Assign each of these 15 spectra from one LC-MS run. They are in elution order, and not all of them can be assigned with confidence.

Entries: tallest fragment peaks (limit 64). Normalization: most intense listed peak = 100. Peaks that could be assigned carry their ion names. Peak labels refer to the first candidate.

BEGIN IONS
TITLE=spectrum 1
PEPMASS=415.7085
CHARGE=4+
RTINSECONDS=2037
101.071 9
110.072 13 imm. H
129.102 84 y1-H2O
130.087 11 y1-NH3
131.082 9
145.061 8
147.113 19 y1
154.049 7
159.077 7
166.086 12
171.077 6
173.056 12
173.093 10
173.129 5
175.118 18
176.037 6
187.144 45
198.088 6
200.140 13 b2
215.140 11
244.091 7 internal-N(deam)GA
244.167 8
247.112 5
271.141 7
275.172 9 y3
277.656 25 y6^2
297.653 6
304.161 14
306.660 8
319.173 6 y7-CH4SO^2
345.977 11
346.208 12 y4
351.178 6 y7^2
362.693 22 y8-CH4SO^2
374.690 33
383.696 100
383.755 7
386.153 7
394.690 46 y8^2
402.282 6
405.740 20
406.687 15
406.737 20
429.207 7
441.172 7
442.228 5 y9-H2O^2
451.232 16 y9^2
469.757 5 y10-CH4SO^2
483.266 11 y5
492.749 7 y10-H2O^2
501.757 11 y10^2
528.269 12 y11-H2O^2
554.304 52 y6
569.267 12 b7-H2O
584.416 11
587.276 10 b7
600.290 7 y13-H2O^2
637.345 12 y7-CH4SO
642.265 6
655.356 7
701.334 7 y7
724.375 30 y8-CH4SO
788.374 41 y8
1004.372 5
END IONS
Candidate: AKN(deam)GAGSATLSM(ox)AHAGAK
Reliability: highly likely, 90%
Not ruled out: -
PTMs: deamidation on N3 and oxidation on M12; Precursor error: +0.2 ppm; Observed mass: 1658.805 Da

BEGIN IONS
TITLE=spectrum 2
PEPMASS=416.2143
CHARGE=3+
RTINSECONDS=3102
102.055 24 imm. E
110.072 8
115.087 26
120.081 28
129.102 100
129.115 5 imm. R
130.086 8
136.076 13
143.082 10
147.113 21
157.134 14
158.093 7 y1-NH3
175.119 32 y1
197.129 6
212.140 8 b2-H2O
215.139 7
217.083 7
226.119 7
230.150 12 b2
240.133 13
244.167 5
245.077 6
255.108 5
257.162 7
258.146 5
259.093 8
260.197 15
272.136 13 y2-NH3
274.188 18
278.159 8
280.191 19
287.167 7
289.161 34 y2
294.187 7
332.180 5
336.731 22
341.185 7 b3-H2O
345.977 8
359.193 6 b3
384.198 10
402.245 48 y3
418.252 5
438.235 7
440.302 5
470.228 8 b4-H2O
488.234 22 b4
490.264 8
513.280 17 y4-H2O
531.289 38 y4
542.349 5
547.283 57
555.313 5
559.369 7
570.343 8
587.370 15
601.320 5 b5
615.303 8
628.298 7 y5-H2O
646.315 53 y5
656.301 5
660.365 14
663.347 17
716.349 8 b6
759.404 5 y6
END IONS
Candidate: TKEEIN(deam)ELNR
Reliability: almost certain, 99%
Not ruled out: -
PTMs: deamidation on N6; Precursor error: +0.8 ppm; Observed mass: 1245.621 Da

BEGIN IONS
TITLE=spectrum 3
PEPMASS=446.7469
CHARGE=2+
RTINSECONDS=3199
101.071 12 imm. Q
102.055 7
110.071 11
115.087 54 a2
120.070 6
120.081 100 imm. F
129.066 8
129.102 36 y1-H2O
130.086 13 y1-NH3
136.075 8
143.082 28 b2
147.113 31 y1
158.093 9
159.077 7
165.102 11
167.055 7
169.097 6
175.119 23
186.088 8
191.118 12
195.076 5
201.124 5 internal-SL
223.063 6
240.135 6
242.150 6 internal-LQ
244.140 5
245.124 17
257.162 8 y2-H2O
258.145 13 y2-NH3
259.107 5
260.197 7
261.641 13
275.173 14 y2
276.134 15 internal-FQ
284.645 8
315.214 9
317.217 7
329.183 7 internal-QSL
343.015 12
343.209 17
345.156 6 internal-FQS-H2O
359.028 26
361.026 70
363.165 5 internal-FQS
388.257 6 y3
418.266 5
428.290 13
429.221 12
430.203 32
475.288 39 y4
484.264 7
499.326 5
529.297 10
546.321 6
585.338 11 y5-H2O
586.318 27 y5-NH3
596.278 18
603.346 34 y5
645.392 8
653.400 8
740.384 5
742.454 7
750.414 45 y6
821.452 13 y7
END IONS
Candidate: AAFQSLQK
Reliability: almost certain, 99%
Not ruled out: -
PTMs: none; Precursor error: -2.4 ppm; Observed mass: 891.479 Da

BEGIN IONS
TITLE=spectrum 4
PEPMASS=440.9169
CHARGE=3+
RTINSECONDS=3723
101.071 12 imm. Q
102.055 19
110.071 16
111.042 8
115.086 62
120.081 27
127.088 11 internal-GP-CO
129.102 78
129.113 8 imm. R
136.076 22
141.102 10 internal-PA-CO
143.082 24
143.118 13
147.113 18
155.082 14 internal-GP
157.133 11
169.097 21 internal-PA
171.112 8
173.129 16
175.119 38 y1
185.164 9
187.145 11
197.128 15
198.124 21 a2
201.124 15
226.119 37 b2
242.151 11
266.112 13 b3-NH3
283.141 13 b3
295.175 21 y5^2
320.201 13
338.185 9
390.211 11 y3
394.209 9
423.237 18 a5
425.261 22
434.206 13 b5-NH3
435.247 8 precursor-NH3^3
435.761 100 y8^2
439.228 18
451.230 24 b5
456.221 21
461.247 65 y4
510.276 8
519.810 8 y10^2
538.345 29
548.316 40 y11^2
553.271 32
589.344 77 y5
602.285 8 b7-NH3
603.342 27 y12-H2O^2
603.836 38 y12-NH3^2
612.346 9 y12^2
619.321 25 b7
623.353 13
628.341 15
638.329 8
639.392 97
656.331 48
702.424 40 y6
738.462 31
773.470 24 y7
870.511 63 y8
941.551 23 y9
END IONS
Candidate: PQGPAPAIKANTR
Reliability: almost certain, 99%
Not ruled out: -
PTMs: none; Precursor error: -1.6 ppm; Observed mass: 1319.729 Da

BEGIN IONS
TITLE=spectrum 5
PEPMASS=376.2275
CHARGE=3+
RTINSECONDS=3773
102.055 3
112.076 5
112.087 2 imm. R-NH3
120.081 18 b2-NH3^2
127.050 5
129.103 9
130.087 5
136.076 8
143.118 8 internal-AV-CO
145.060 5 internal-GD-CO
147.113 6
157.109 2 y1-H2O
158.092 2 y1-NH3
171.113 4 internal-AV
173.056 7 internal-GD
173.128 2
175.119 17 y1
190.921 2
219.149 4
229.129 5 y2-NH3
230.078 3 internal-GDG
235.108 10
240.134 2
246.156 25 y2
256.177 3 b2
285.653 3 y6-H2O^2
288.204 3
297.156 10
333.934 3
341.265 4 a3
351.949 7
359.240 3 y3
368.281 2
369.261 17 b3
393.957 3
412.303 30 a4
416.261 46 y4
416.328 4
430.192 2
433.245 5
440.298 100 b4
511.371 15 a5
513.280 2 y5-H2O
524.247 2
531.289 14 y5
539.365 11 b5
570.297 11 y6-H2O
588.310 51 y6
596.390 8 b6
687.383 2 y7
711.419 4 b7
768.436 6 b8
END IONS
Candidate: RVLAVGDGIAR
Reliability: almost certain, 99%
Not ruled out: -
PTMs: none; Precursor error: -1.0 ppm; Observed mass: 1125.661 Da

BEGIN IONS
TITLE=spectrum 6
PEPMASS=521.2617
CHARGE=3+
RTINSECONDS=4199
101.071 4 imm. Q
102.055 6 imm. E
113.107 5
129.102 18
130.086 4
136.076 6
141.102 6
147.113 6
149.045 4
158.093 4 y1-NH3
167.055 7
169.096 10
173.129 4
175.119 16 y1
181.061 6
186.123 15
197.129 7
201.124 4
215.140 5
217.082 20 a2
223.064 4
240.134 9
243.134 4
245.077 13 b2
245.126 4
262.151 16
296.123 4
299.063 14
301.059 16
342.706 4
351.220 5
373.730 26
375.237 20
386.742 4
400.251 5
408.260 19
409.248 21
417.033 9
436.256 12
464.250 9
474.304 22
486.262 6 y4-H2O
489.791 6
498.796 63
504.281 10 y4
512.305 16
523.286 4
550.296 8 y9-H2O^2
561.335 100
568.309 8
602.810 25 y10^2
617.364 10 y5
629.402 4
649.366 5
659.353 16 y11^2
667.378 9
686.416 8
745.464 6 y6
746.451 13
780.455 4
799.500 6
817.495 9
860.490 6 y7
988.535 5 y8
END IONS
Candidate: DELSEQDKLTVER
Reliability: almost certain, 99%
Not ruled out: -
PTMs: none; Precursor error: +0.1 ppm; Observed mass: 1560.763 Da

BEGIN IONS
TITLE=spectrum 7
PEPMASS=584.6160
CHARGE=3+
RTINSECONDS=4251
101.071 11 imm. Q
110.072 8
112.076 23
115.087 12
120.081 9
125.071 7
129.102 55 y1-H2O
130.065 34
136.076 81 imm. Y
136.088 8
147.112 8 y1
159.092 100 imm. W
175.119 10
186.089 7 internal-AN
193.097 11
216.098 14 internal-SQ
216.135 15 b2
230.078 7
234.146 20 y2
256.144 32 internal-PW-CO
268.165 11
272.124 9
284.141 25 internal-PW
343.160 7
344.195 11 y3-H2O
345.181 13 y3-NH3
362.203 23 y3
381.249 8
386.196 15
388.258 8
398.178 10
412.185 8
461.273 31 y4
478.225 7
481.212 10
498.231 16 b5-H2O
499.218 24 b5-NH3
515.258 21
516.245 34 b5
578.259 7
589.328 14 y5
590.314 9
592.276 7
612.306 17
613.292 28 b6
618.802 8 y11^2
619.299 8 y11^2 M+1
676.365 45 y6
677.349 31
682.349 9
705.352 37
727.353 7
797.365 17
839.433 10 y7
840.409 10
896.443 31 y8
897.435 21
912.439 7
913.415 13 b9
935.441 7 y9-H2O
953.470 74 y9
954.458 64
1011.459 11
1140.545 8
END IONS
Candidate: SKN(deam)ANPWGGYSQVQSK
Reliability: about even, 45%
Not ruled out: SKNAN(deam)PWGGYSQVQSK - less likely, 30%; SKNANPWGGYSQ(deam)VQSK - less likely, 15%
The peaks do not settle the modification site.
Observed mass: 1750.826 Da

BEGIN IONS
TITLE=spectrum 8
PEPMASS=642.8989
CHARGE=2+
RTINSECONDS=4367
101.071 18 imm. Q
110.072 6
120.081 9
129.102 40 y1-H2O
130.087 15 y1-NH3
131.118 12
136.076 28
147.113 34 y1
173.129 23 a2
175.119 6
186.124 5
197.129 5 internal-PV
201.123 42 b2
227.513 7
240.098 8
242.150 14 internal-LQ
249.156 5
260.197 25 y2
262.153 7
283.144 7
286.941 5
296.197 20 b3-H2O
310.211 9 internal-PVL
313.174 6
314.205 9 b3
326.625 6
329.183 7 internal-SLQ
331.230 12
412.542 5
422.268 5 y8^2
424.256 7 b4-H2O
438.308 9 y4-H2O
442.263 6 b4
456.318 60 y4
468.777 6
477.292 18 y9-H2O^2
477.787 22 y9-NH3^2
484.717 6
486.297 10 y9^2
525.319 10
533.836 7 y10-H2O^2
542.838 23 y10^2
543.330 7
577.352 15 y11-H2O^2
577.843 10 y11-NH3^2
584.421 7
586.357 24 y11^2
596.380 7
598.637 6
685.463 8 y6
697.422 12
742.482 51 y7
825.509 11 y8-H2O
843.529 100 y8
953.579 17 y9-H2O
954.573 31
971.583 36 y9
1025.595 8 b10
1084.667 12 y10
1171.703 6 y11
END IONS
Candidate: LSLQTGTKPVLK
Reliability: almost certain, 99%
Not ruled out: -
PTMs: none; Precursor error: +1.5 ppm; Observed mass: 1283.783 Da

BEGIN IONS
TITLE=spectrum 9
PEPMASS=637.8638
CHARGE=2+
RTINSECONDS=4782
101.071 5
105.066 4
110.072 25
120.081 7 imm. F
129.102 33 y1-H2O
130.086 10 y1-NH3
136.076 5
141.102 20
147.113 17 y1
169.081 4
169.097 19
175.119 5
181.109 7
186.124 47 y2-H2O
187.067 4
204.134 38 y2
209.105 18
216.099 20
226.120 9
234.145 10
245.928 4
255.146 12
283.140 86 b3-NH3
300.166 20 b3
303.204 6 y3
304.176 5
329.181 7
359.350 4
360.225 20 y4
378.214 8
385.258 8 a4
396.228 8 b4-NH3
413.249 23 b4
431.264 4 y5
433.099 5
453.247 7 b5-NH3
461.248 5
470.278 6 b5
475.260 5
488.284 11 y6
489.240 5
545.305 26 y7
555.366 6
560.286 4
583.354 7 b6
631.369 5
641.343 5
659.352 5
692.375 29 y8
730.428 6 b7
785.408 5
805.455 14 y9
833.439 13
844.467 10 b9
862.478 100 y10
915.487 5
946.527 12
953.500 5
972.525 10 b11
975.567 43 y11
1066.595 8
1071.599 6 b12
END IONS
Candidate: GGK(cam)IGLFGGAGVGK
Reliability: about even, 40%
Not ruled out: (cam)-GGKIGLFGGAGVGK - less likely, 35%
The peaks do not settle the modification site.
Observed mass: 1273.713 Da

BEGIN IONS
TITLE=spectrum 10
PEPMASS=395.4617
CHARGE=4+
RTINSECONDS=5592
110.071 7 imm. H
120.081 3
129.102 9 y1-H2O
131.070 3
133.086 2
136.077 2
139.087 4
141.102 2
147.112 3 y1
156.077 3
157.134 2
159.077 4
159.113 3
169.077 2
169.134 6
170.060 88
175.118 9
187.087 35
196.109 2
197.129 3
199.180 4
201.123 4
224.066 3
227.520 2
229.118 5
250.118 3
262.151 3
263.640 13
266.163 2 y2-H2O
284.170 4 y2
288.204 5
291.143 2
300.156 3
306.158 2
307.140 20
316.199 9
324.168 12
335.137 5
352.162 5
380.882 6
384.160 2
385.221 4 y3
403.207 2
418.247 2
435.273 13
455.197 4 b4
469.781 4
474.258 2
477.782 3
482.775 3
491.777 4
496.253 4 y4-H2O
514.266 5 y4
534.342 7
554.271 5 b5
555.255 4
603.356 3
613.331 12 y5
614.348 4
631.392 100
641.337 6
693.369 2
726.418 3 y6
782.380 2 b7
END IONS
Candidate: D(-h2o)RNSVIDAIVETHK
Reliability: less likely, 20%
Not ruled out: DRNS(-h2o)VIDAIVETHK - less likely, 10%; DRNSVID(-h2o)AIVETHK - less likely, 5%
The peaks do not settle the modification site.
Observed mass: 1577.818 Da

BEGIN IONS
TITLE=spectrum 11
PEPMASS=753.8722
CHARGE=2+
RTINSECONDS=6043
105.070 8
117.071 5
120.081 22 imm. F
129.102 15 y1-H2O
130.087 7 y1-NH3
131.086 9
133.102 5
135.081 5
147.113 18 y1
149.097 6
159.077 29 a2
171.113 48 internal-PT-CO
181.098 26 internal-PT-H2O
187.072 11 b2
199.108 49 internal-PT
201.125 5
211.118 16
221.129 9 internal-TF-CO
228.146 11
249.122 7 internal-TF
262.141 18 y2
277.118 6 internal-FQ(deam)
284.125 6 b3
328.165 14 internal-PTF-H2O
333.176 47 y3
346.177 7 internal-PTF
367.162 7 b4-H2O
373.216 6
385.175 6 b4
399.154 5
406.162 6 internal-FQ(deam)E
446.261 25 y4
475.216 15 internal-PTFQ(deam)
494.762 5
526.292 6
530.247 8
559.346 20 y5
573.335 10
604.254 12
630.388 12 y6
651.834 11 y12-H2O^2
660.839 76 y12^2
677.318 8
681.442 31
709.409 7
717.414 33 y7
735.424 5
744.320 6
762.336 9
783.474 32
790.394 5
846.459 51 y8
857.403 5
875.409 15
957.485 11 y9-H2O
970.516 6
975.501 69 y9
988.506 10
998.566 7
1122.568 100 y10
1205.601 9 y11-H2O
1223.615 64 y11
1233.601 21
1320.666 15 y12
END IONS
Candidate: DAPTFQ(deam)ESALIADK
Reliability: almost certain, 99%
Not ruled out: -
PTMs: deamidation on Q6; Precursor error: +3.2 ppm; Observed mass: 1505.730 Da

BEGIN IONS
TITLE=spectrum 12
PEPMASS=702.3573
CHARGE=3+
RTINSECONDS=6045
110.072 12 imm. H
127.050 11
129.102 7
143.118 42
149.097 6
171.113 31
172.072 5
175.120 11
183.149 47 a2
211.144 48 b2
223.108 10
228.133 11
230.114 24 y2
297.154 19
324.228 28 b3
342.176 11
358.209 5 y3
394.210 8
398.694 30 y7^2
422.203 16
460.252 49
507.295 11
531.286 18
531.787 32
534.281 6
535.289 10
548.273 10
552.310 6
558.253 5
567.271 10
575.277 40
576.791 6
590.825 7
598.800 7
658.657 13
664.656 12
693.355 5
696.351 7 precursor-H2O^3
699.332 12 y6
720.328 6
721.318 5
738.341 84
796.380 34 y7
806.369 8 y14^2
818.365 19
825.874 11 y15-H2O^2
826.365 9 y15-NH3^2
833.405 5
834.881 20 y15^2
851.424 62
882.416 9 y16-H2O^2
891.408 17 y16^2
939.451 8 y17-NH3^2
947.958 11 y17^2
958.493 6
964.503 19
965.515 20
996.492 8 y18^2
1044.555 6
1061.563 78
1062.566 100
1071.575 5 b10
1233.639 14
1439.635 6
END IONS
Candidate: IPLLGPTLEDHTPPEDKPN + a sodium ion in place of a proton (+21.982 Da) (site open)
Reliability: highly likely, 90%
Not ruled out: -
Observed mass: 2104.050 Da

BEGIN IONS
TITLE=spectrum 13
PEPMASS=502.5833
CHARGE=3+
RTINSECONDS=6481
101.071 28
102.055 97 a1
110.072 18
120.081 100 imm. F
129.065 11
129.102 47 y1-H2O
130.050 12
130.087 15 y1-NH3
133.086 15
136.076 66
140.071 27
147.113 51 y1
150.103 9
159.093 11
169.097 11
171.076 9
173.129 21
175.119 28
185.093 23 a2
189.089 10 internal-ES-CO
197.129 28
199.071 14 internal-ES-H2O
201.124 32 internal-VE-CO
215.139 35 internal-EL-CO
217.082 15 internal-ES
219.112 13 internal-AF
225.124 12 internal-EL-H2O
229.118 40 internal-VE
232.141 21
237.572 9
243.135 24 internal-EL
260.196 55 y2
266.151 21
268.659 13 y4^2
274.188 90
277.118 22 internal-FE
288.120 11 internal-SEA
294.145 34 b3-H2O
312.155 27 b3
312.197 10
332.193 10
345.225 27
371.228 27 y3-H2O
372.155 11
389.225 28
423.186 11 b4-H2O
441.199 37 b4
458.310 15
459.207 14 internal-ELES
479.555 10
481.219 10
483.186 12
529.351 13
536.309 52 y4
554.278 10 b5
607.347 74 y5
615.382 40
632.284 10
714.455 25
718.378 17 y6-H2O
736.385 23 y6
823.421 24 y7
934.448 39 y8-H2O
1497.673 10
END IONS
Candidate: ET(-h2o)VELESEAFELK
Reliability: about even, 40%
Not ruled out: ETVELE(-h2o)SEAFELK - less likely, 25%; E(-h2o)TVELESEAFELK - less likely, 20%
The peaks do not settle the modification site.
Observed mass: 1504.728 Da

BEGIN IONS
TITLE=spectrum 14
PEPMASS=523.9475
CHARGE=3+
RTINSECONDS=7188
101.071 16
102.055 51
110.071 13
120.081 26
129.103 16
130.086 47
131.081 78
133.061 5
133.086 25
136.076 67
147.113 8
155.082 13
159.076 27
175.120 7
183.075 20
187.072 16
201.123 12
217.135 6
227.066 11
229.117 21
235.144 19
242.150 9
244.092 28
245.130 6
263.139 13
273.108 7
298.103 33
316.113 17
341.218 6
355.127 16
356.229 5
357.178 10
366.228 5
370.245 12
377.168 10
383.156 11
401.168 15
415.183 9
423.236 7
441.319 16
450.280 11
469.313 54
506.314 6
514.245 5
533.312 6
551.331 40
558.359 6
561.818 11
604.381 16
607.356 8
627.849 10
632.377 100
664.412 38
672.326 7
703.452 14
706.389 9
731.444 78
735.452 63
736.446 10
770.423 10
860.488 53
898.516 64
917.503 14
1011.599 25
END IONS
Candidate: not identified
Observed mass: 1568.821 Da

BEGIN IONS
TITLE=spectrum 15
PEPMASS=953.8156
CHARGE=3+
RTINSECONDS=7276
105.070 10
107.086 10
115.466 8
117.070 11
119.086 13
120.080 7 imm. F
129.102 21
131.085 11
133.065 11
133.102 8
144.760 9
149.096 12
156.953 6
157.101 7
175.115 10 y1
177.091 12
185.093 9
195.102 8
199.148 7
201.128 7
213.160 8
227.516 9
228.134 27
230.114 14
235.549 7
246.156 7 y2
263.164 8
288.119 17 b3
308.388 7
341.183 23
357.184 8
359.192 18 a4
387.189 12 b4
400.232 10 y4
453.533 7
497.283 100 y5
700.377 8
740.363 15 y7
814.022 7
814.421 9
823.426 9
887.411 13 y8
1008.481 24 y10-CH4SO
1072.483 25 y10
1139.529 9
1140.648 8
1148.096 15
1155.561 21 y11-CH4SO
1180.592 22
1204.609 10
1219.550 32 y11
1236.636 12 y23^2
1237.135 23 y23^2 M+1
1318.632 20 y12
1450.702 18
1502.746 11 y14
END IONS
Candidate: ETGVINLEGESKVALVFGQM(ox)NEPPGAR as its M+1 isotope
Reliability: more likely than not, 70%
Not ruled out: ETGVIN(deam)LEGESKVALVFGQM(ox)NEPPGAR - less likely, 20%
Either deamidation, or the instrument picked a heavier isotope.
Observed mass: 2858.425 Da (M+1 peak)

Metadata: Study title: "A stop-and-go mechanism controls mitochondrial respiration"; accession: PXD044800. Sample species: Saccharomyces cerevisiae. The study asks how assembly of respiratory complex IV and ATP synthase (complex V) is coordinated in yeast mitochondria, identifying the protein Mra1 as a brake on complex IV assembly. Mitochondria from wild-type and knockout yeast were analysed by complexome profiling (blue-native gel slices) and by differential label-free proteomics of triplicate mitochondrial preparations. Mitochondria solubilised in digitonin for blue-native PAGE slices, or in Laemmli buffer for SDS-PAGE sections; in-gel tryptic digestion; nano-LC C18 reversed phase; Orbitrap Exploris 480, positive mode, data-dependent HCD MS/MS, label-free. Conditions of this sample: material: mitochondria. Protease used: trypsin. The mass spectrometer used for acquisition was Orbitrap Exploris 480.